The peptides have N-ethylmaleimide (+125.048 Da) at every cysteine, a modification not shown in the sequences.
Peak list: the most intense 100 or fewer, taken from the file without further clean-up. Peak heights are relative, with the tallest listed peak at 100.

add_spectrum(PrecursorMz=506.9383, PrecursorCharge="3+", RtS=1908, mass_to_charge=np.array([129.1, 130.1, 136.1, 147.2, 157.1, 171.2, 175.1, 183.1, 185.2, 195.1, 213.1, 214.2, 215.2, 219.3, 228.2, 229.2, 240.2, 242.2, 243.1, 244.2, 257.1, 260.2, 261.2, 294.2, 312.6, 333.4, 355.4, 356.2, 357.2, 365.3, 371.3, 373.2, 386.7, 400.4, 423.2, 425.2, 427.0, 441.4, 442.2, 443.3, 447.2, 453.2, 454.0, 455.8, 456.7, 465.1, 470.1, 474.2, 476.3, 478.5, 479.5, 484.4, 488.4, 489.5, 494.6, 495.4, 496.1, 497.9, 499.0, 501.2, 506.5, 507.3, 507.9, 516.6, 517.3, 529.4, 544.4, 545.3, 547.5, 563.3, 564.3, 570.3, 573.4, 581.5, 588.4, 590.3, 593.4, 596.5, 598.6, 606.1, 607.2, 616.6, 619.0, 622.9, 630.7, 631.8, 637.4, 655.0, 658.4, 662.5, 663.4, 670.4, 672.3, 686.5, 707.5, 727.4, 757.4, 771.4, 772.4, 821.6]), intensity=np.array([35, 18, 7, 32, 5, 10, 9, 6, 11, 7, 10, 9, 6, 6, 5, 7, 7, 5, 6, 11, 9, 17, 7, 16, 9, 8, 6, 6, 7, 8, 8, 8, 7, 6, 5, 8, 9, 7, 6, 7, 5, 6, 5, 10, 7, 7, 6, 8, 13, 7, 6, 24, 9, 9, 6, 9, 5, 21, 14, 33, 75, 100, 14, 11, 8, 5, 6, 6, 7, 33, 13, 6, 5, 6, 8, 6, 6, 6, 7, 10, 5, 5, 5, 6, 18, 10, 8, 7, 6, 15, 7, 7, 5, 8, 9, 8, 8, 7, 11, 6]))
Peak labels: 129.1 y1-H2O | 147.2 y1 | 240.2 b2-H2O | 244.2 b6 3+ | 260.2 y2 | 365.3 b6 2+ | 373.2 b3 | 476.3 y4 | 563.3 y5 | 564.3 y5 iso1 | 630.7 b11 2+ | 662.5 y6 | 663.4 y6 iso1
Peptide call: [Acetyl]-SKDKLDQVSSEIK (75%)
Neutral mass: 1517.793 Da

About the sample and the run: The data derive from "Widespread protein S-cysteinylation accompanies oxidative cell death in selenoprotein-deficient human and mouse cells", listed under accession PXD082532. Species listed for the study: Homo sapiens and Mus musculus. Experimental condition: extract: in-gel tryptic digest. The protein sample was treated with trypsin for digestion. Recorded with HCD fragmentation (instrument: Orbitrap Fusion Lumos). Fragment m/z values are accurate only to about 0.5.